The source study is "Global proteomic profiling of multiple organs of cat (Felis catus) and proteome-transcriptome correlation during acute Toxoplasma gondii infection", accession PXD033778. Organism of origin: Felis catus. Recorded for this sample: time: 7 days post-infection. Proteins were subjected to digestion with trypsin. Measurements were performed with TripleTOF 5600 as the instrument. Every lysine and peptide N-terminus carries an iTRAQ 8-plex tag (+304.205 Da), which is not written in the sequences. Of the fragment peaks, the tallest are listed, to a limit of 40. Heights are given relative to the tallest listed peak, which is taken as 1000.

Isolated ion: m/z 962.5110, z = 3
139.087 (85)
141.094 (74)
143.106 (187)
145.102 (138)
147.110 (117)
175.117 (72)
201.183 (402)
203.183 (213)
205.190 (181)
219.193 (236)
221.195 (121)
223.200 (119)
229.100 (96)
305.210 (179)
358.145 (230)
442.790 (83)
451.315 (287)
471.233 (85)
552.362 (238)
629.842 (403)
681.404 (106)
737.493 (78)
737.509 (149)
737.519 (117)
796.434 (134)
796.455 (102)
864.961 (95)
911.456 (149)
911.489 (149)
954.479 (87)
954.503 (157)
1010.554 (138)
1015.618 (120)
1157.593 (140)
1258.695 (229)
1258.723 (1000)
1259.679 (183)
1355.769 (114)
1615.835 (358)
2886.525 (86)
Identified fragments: 451.315 (y1); 552.362 (y2); 681.404 (y3); 796.434 (y4); 911.456 (y5); 1157.593 (y7); 737.509 (b1); 442.790 (b2++); 1015.618 (b3); 1258.695 (b5); 1615.835 (b8); 864.961 (b9++); 305.210 (whole tag)
Suggested sequence: KFMQDPMEIFVDDETK
Est. probability: 0.99
Modified residues: only the fixed ones | Chemical formula: C108[13C]21H205N28[15N]3O38S2 | Monoisotopic mass: 2884.5119 Da | Share of listed intensity explained: 31% | Cleavages seen: 11 of 15 | Protein match: RNA helicase (DDX39B, A0ABI7Z9L1) | Protein's organism: Felis catus | Order not shown by the fragments: Q4-D5, P6-E8, F10-V11